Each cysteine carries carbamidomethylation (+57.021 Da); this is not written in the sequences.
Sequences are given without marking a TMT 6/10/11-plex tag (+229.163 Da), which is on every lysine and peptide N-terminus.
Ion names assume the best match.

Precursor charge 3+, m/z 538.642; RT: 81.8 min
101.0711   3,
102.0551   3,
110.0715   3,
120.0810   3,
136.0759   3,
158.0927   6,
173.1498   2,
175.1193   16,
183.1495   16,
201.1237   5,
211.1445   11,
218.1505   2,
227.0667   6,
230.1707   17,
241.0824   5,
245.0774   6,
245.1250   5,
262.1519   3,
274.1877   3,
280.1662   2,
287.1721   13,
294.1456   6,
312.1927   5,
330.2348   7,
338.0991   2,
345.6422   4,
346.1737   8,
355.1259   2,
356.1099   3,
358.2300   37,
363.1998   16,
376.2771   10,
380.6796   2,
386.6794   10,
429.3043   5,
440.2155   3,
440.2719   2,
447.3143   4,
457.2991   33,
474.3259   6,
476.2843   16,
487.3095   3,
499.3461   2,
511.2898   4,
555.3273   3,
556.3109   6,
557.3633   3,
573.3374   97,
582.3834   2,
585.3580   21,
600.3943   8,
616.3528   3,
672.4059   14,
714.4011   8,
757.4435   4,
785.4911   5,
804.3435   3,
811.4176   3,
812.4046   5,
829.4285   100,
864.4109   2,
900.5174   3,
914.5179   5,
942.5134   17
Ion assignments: y1 = 175.1193, y2 = 262.1519, y3 = 363.1998, y4 = 476.2843, y5 = 573.3374, y5^2 = 287.1721, y6 = 672.4059, y7 = 785.4911, y8 = 900.5174, b1 = 358.2300, b2 = 457.2991, b3 = 585.3580, b4 = 714.4011, b5 = 829.4285, b6 = 942.5134, y1-NH3 = 158.0927, y2-NH3 = 245.1250, y3-NH3 = 346.1737, y5-H2O = 555.3273, y5-NH3 = 556.3109, b2-NH3 = 440.2719, b5-H2O = 811.4176, b5-NH3 = 812.4046, a1 = 330.2348, a2 = 429.3043, a3 = 557.3633, a6 = 914.5179, int. PL-CO = 183.1495, int. PL = 211.1445, int. ED-H2O = 227.0667, int. ED = 245.0774, int. PLT = 312.1927, immonium Q = 101.0711, immonium E = 102.0551, tag ion = 230.1707
Assignment: QVQEDIVPLTSR [high, 99%]
Elemental formula: C67[13C]4H121N18[15N]O23
Intensity explained: 82%
Bond coverage: 11 of 11
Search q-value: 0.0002
Protein: Oligoendopeptidase, M3 family (Dhaf_2943, B8FYP3)
Position in protein: 239-250
Protein's organism: Desulfitobacterium hafniense
Neutral mass: 1612.904 Da
Stretches of unproven order: none

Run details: Organism: Desulfitobacterium hafniense DCB-2. Sample conditions: strain: DCB-2; material: cells; extract: OFF-Gel peptide fraction; fraction: 02. The protease here was trypsin. Fragmentation: HCD; instrument: Orbitrap Fusion Lumos.